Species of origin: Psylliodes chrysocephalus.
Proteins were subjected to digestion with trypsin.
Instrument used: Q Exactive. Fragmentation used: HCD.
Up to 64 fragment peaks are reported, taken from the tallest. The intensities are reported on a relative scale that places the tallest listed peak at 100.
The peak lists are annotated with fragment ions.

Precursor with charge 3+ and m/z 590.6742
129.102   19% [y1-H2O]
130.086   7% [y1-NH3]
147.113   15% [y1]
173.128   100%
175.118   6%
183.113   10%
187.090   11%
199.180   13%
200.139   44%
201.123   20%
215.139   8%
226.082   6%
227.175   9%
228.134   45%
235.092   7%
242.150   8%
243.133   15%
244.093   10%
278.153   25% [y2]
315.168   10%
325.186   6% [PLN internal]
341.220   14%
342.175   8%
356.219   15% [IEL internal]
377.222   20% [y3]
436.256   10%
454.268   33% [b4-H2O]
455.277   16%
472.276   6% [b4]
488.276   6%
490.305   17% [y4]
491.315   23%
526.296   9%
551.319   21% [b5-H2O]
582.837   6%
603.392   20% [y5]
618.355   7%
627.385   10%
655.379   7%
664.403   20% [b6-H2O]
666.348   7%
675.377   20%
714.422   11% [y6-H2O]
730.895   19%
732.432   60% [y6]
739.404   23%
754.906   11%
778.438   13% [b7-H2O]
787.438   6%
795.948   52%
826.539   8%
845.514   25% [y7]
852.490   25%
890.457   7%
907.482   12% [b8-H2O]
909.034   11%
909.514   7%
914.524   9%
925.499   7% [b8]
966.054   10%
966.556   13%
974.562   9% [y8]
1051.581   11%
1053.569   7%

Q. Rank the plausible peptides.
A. ETKLPLNEIELLVMK (99%)
Looks chimeric with: SLNLNLILQNALHMRPGVNIK (4+), giving 201.123 [b2]; 315.168 [b3]; 627.385 [y6]; 655.379 [b6]; 914.524 [y8]; 1051.581 [y9]